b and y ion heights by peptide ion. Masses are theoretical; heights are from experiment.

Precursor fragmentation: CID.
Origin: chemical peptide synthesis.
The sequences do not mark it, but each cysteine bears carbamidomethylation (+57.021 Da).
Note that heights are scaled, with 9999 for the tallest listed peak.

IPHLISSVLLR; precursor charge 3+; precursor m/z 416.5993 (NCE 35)
ion at 175.119, 505 y1; ion at 201.147, 808 y3²⁺; ion at 211.144, 101 b2; ion at 250.681, 707 y4²⁺; ion at 288.203, 4343 y2; ion at 294.197, 606 y5²⁺;
ion at 331.205, 303 b6²⁺; ion at 337.713, 1111 y6²⁺; ion at 348.203, 101 b3; ion at 374.721, 202 b7²⁺; ion at 394.255, 101 y7²⁺; ion at 401.287, 9999 y3;
ion at 424.255, 909 b8²⁺; ion at 461.287, 808 b4; ion at 480.797, 1010 b9²⁺; ion at 500.355, 1616 y4; ion at 519.327, 404 y9²⁺; ion at 537.340, 202 b10²⁺;
ion at 567.853, 3029 y10²⁺; ion at 574.371, 1212 b5; ion at 587.388, 909 y5; ion at 661.403, 606 b6; ion at 674.420, 1313 y6; ion at 748.435, 909 b7;
ion at 847.504, 909 b8

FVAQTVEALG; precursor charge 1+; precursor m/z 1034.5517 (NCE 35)
ion at 547.287, 100 b5; ion at 646.356, 600 b6; ion at 717.378, 300 y7; ion at 775.398, 500 b7; ion at 788.415, 200 y8; ion at 846.436, 2400 b8;
ion at 959.520, 9999 b9

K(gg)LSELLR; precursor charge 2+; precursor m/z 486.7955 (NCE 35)
ion at 175.119, 500 y1; ion at 288.203, 800 y2; ion at 356.229, 3000 b2; ion at 401.287, 1100 y3; ion at 443.261, 700 b3; ion at 530.330, 1100 y4;
ion at 572.304, 400 b4; ion at 617.362, 9999 y5; ion at 685.388, 500 b5; ion at 730.446, 1000 y6; ion at 798.472, 800 b6

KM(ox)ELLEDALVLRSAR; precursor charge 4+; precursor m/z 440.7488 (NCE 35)
ion at 245.148, 600 y4²⁺; ion at 246.156, 100 y2; ion at 259.636, 100 b4²⁺; ion at 295.859, 200 y8³⁺; ion at 301.690, 2600 y5²⁺; ion at 316.178, 3501 b5²⁺;
ion at 333.188, 200 y3; ion at 334.201, 1400 y9³⁺; ion at 351.224, 3100 y6²⁺; ion at 377.216, 3601 y10³⁺; ion at 380.699, 3798 b6²⁺; ion at 405.180, 500 b3;
ion at 407.767, 4099 y7²⁺; ion at 414.910, 1500 y11³⁺; ion at 473.731, 1500 b8²⁺; ion at 476.602, 200 b12³⁺; ion at 500.799, 9999 y9²⁺; ion at 518.264, 5800 b4;
ion at 530.273, 800 b9²⁺; ion at 565.320, 9398 y10²⁺; ion at 579.807, 200 b10²⁺; ion at 621.862, 600 y11²⁺; ion at 631.348, 3501 b5; ion at 760.391, 400 b6;
ion at 875.418, 100 b7

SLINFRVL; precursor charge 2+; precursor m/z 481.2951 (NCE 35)
ion at 201.123, 4599 b2; ion at 231.170, 1000 y2; ion at 314.207, 2500 b3; ion at 366.214, 300 b6²⁺; ion at 381.237, 6801 y6²⁺; ion at 387.271, 1899 y3;
ion at 415.748, 3100 b7²⁺; ion at 428.250, 1000 b4; ion at 437.779, 600 y7²⁺; ion at 534.340, 2900 y4; ion at 575.319, 600 b5; ion at 648.383, 9999 y5;
ion at 731.420, 1600 b6; ion at 761.467, 8598 y6; ion at 830.488, 1800 b7

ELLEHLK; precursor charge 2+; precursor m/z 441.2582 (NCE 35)
ion at 147.113, 1922 y1; ion at 243.134, 4231 b2; ion at 260.197, 2307 y2; ion at 311.663, 769 b5²⁺; ion at 320.195, 2693 y5²⁺; ion at 356.218, 769 b3;
ion at 376.737, 1922 y6²⁺; ion at 397.256, 3845 y3; ion at 526.298, 5771 y4; ion at 622.320, 769 b5; ion at 639.382, 9999 y5; ion at 735.404, 1538 b6

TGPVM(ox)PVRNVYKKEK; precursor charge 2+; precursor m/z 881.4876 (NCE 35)
ion at 404.250, 909 y3; ion at 695.409, 909 y5; ion at 704.392, 909 y11²⁺; ion at 743.914, 9091 b13²⁺; ion at 808.435, 9999 b14²⁺; ion at 830.964, 1817 y14²⁺;
ion at 1067.567, 1817 b10; ion at 1230.630, 1817 b11; ion at 1260.742, 1817 y10; ion at 1358.725, 1817 b12

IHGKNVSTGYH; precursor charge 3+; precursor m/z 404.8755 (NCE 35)
ion at 156.077, 1017 y1; ion at 251.150, 4068 b2; ion at 275.658, 339 b5²⁺; ion at 282.624, 170 y5²⁺; ion at 308.172, 339 b3; ion at 325.193, 1864 b6²⁺;
ion at 368.709, 1017 b7²⁺; ion at 376.162, 678 y3; ion at 389.180, 339 y7²⁺; ion at 436.267, 339 b4; ion at 453.227, 170 y8²⁺; ion at 477.209, 2374 y4;
ion at 481.738, 9999 y9²⁺; ion at 529.275, 678 b10²⁺; ion at 550.310, 4408 b5; ion at 564.241, 3390 y5; ion at 649.378, 170 b6; ion at 663.310, 339 y6;
ion at 777.353, 847 y7

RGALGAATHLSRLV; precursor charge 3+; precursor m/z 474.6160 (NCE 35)
ion at 231.170, 200 y2; ion at 263.658, 200 b6²⁺; ion at 285.167, 100 b3; ion at 299.177, 200 b7²⁺; ion at 349.701, 800 b8²⁺; ion at 362.727, 7299 y6²⁺;
ion at 387.271, 800 y3; ion at 398.251, 4299 b4; ion at 413.251, 1800 y7²⁺; ion at 418.230, 4399 b9²⁺; ion at 448.769, 700 y8²⁺; ion at 455.272, 1500 b5;
ion at 512.799, 100 y10²⁺; ion at 518.288, 400 b11²⁺; ion at 526.310, 1899 b6; ion at 569.341, 800 y11²⁺; ion at 587.388, 9999 y5; ion at 596.339, 400 b12²⁺;
ion at 597.347, 3601 b7; ion at 604.859, 100 y12²⁺; ion at 633.370, 400 y13²⁺; ion at 652.881, 600 b13²⁺; ion at 698.394, 5497 b8; ion at 724.446, 2800 y6;
ion at 825.494, 600 y7; ion at 835.453, 300 b9

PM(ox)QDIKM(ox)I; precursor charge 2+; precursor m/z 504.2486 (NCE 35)
ion at 245.095, 1999 b2; ion at 260.662, 666 y4²⁺; ion at 279.137, 5000 y2; ion at 373.154, 1333 b3; ion at 407.232, 4333 y3; ion at 438.701, 4665 b7²⁺;
ion at 455.722, 1000 y7²⁺; ion at 488.181, 7333 b4; ion at 520.316, 4333 y4; ion at 601.265, 4333 b5; ion at 635.343, 666 y5; ion at 729.360, 9999 b6;
ion at 763.402, 1999 y6

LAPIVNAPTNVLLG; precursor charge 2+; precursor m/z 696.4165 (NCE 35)
ion at 302.207, 408 y3; ion at 395.265, 816 b4; ion at 494.334, 1429 b5; ion at 608.377, 3061 b6; ion at 679.414, 9999 b7; ion at 713.419, 4285 y7;
ion at 784.456, 2244 y8; ion at 898.499, 1020 y9; ion at 997.568, 1224 y10; ion at 1090.625, 1633 b11; ion at 1203.710, 4489 b12